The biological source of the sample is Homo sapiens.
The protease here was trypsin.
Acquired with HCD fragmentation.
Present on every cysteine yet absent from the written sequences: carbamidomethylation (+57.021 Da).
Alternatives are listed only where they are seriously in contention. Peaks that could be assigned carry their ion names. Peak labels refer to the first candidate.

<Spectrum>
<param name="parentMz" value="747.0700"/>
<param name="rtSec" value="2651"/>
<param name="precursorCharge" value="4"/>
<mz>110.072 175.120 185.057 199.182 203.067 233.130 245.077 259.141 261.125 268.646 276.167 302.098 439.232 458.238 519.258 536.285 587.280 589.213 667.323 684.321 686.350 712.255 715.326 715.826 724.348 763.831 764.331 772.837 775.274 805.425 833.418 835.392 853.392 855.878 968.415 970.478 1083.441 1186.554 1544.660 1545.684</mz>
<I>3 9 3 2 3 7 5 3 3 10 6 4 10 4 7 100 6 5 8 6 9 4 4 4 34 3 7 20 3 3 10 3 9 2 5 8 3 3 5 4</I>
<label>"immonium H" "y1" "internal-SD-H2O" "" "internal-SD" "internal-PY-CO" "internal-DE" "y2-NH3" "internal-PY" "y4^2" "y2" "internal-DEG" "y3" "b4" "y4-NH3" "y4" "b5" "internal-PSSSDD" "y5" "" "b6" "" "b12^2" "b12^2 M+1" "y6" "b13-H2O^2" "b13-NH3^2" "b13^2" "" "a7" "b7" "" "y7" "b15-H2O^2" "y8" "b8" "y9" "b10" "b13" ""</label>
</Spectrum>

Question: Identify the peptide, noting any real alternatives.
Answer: SVRDEVFHTDQDDPSSSDDEGMPYTR
Match confidence: 0.99

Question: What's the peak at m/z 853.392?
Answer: The peak at m/z 853.392 comes from y7, that is, the last 7 residues (EGMPYTR), charge 1+.

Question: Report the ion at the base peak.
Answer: The ion observed at m/z 536.285 is y4. It represents the last 4 residues (PYTR), charge 1+.

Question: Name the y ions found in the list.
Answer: y1, y2, y3, y4, y5, y6, y7, y8 and y9.

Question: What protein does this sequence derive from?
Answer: WD repeat-containing protein 44 (WDR44, Q5JSH3), residues 456 to 481.